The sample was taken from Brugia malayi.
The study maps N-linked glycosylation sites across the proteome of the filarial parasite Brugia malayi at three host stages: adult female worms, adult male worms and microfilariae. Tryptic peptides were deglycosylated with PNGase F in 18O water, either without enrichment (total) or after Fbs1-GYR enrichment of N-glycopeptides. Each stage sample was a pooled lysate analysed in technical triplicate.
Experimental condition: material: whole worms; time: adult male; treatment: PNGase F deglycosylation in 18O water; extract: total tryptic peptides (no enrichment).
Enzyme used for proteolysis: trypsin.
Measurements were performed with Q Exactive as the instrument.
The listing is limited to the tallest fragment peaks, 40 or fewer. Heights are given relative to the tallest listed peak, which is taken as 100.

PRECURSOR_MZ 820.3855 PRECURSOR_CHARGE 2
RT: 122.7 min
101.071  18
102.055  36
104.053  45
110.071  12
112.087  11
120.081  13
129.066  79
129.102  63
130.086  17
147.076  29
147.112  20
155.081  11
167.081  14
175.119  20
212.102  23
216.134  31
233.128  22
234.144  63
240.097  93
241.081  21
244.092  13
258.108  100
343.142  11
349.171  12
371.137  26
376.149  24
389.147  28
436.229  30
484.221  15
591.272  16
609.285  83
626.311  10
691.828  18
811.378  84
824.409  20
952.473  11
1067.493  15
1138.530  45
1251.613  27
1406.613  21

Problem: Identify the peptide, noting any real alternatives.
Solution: EQMIADQSKPYDSK
Est. probability: 0.99
Alternatives: none close

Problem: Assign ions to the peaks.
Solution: 147.112: y(1), 234.144: y(2), 349.171: y(3), 609.285: y(5), 824.409: y(7), 952.473: y(8), 1067.493: y(9), 1138.530: y(10), 1251.613: y(11), 626.311: y(11)++, 691.828: y(12)++, 258.108: b(2), 389.147: b(3), 1406.613: b(12), 129.102: y(1)-H2O, 130.086: y(1)-NH3, 216.134: y(2)-H2O, 591.272: y(5)-H2O, 240.097: b(2)-H2O, 241.081: b(2)-NH3, 371.137: b(3)-H2O, 484.221: b(4)-H2O, 102.055: a(1), 811.378: precursor-H2O++, 244.092: internal DQ, 376.149: internal PYD, 101.071: Imm-Q, 104.053: Imm-M

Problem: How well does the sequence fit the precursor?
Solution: The m/z should be 820.3852 in theory, so the error is +0.3 ppm.

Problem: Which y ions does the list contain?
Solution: y1, y2, y3, y5, y7, y8, y9, y10, y11 and y12.